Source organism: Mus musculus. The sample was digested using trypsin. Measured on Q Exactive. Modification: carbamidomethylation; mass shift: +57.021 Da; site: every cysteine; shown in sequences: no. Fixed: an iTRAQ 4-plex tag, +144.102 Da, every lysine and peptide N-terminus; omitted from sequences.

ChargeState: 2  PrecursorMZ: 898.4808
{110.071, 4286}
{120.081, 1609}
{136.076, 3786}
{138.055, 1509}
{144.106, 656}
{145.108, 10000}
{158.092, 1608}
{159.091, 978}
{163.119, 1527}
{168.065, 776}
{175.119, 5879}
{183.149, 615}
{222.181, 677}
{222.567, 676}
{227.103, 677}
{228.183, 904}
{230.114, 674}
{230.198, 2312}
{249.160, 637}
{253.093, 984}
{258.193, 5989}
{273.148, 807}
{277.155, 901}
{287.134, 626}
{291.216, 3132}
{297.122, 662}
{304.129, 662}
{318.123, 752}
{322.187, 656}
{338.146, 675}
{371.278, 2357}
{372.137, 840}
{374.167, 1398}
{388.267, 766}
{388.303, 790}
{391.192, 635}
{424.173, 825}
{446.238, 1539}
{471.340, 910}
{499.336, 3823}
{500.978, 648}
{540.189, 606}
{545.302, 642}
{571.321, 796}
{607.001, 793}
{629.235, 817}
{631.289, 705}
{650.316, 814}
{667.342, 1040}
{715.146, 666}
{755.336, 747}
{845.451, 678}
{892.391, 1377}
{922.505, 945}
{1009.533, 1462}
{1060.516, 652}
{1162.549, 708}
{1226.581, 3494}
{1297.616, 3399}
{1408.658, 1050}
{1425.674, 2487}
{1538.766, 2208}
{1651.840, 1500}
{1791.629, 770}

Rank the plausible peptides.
{"IIQAGCSAAIYLSER": "confident, 99%"}

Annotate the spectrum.
| m/z | ion |
|---|---|
| 145.108 | whole tag |
| 258.193 | b1 |
| 175.119 | y1 |
| 499.336 | b3 |
| 136.076 | imm. Y |
| 1226.581 | y11 |
| 1297.616 | y12 |
| 1425.674 | y13 |
| 371.278 | b2 |
| 230.198 | a1 |
| 1538.766 | y14 |
| 158.092 | y1-NH3 |
| 1009.533 | y9 |
| 374.167 | y3-NH3 |
| 1408.658 | y13-NH3 |
| 667.342 | y5 |
| 922.505 | y8 |
| 471.340 | a3 |
| 277.155 | int. IY |
| 650.316 | y5-NH3 |
| 230.114 | int. SAA |
| 249.160 | int. IY-CO |
| 391.192 | y3 |
| 287.134 | y2-NH3 |

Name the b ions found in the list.
b1, b2 and b3.

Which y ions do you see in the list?
y1, y3, y5, y8, y9, y11, y12, y13 and y14.